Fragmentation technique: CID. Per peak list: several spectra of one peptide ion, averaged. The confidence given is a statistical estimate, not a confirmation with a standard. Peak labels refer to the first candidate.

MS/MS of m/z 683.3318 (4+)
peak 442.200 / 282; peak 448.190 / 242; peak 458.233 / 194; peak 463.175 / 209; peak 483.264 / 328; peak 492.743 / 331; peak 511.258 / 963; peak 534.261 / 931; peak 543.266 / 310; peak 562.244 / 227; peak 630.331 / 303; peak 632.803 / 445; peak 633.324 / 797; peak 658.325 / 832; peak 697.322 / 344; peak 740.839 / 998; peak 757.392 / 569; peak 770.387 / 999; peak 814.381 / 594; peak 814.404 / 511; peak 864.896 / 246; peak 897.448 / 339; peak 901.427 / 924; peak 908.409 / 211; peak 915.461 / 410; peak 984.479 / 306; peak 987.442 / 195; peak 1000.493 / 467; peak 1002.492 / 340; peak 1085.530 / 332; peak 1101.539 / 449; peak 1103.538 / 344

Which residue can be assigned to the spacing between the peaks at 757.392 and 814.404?
The residue matching the gap of 57.012 is glycine (G), residue mass 57.021.

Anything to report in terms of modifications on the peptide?
Yes, it has carbamidomethylation on C21.

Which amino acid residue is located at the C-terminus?
Lysine [K].

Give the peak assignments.
y5 = 534.261, y6 +V = 633.324, y7 +H = 770.387, y8 +M = 901.427, y9 +V = 1000.493, y10 +T = 1101.539, y11²⁺ +Y = 632.803, y12²⁺ +E = 697.322, y13²⁺ +S = 740.839, y14²⁺ +F = 814.381, y15²⁺ +T = 864.896, y16²⁺ +S = 908.409, y18²⁺ +GT = 987.442, b4 = 511.258, b5 +F = 658.325, b6 +V = 757.392, b7 +G = 814.404, b8 +T = 915.461, b8²⁺ = 458.233, b9 +S = 1002.492, b10 +T = 1103.538, b8-H2O = 897.448, b9-H2O = 984.479, b9-H2O²⁺ = 492.743, b10-H2O = 1085.530, a4 = 483.264, a5 = 630.331, YHF internal = 448.190

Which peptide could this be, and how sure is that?
PIYHFVGTSTFSEYTVMHVGC(cam)VAK
ID confidence: 0.99